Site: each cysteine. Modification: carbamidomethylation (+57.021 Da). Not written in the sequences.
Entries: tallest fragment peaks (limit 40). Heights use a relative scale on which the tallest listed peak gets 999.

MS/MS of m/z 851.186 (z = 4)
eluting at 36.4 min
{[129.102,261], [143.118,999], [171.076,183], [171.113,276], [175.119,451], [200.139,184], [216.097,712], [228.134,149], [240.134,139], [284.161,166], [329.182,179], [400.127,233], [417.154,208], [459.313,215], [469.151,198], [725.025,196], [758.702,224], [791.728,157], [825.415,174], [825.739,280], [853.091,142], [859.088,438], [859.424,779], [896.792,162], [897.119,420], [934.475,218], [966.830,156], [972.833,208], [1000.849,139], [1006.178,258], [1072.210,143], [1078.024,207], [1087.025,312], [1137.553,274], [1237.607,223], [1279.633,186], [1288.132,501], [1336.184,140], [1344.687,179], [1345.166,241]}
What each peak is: a2 143.118, y21^3+ isotope 859.424, SQ internal 216.097, y21^2+ 1288.132, y1 175.119, y21^3+ 859.088, y22^3+ isotope 897.119, y17^2+ 1087.025, b2 171.113, y18^2+ 1137.553, y25^3+ 1006.178, y18^3+ 758.702, y20^2+ 1237.607, y23^3+ 934.475, y3 459.313, y17-H2O^2+ 1078.024, y17^3+ 725.025, y21-NH3^2+ 1279.633, KA internal 200.139, y22^2+ 1344.687, ISQ internal 329.182, y20^3+ 825.415, y22^3+ 896.792, y19^3+ 791.728, NL internal 228.134, b3-H2O 240.134
Match: GISQTNLITTVTPEKKAEEERDEEEDKRR
Confidence in the match: very likely, 90%
Modified residues: none; Elemental formula: C140H237N43O55; Calculated monoisotopic mass: 3400.7070 Da; Protein's organism: Homo sapiens; Observed mass: 3400.715 Da; Order taken from the database: G1-I2, S3-Q4, T5-N6, P13-D26, K27-R28

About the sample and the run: The material is from Homo sapiens. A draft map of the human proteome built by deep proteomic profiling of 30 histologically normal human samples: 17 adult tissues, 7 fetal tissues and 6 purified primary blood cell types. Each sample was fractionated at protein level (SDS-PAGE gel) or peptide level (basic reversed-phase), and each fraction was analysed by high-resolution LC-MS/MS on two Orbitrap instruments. Sample conditions: clinical group: histologically normal; time: fetal; material: liver; extract: basic reversed-phase peptide fractionation; method: basic reversed-phase fractionation, LTQ Orbitrap Elite; fraction: 02. Peptides were produced with trypsin as the protease. The fragmentation method was HCD.